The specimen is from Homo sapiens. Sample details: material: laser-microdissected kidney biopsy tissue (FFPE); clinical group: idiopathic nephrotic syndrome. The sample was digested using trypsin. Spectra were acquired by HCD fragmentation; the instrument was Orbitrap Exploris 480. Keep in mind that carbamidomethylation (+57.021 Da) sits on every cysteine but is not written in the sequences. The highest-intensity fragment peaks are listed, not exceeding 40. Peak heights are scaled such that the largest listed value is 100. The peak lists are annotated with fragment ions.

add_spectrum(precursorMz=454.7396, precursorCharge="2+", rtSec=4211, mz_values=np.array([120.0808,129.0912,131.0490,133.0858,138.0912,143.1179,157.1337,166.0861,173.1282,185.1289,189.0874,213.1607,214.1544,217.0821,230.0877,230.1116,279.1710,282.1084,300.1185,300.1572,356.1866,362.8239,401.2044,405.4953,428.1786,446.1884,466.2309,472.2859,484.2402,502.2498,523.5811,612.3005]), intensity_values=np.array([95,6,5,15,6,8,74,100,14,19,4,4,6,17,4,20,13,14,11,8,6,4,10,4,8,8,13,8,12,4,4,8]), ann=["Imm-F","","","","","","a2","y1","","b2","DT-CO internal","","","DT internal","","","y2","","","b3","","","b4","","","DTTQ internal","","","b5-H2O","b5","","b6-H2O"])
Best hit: AIDTTQLF, probability 0.99
PTMs: none; Calculated mass: 907.4651 Da; Explained intensity: 70%; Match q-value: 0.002; From protein: Phosphoenolpyruvate carboxykinase [GTP], mitochondrial (PCK2, Q16822); Protein positions: 589-596; Organism: Homo sapiens; Observed mass: 907.465 Da; Termini: one end was not made by the enzyme